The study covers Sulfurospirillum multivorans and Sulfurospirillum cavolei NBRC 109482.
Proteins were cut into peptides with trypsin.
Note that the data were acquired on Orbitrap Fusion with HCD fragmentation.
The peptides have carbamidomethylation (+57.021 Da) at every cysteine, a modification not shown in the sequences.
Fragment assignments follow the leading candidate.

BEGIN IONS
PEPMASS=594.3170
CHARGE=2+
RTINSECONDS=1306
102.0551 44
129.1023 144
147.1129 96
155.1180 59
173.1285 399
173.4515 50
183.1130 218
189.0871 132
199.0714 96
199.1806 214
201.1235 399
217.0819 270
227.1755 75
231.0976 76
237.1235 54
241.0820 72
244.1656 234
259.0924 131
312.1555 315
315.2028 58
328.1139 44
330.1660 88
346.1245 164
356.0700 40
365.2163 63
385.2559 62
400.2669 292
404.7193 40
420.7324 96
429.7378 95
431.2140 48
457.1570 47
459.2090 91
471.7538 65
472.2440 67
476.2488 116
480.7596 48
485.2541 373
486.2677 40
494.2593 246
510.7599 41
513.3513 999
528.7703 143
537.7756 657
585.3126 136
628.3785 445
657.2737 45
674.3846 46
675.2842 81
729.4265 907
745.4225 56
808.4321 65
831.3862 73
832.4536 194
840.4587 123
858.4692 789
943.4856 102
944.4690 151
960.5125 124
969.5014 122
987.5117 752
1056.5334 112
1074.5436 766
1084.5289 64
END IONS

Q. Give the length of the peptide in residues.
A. 10 residues long.

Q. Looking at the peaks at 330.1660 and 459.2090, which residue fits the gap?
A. The match is glutamate (E): gap 129.0430, residue mass 129.0426.

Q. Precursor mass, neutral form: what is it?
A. 1186.619 Da, which is the difference m/z − 1.00728 multiplied by 2.

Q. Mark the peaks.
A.
  102.0551 imm. E
  129.1023 y1-H2O
  147.1129 y1
  173.1285 a2
  183.1130 b2-H2O
  189.0871 int SE-CO
  199.0714 int SE-H2O
  201.1235 b2
  217.0819 int SE
  231.0976 int ET
  241.0820 int EE-H2O
  244.1656 y2
  259.0924 int EE
  312.1555 b3-H2O
  328.1139 int SEE-H2O
  330.1660 b3
  346.1245 int SEE
  365.2163 y6(2+)
  400.2669 y3
  420.7324 y7-H2O(2+)
  429.7378 y7(2+)
  431.2140 a4
  459.2090 b4
  485.2541 y8-H2O(2+)
  486.2677 int TDIR
  494.2593 y8(2+)
  513.3513 y4
  528.7703 y9-H2O(2+)
  537.7756 y9(2+)
  585.3126 prec-H2O(2+)
  628.3785 y5
  657.2737 b6-H2O
  675.2842 b6
  729.4265 y6
  840.4587 y7-H2O
  858.4692 y7
  944.4690 b8
  969.5014 y8-H2O
  987.5117 y8
  1056.5334 y9-H2O
  1074.5436 y9

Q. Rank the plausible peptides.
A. LSEETDIRPK
ID confidence: 0.99
Also possible: n/a

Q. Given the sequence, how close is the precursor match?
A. +0.1 ppm, based on a calculated m/z of 594.3170.

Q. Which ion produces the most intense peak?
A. The ion y4 accounts for m/z 513.3513: the last 4 residues (IRPK), charge 1+.

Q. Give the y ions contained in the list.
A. y1, y2, y3, y4, y5, y6, y7, y8 and y9.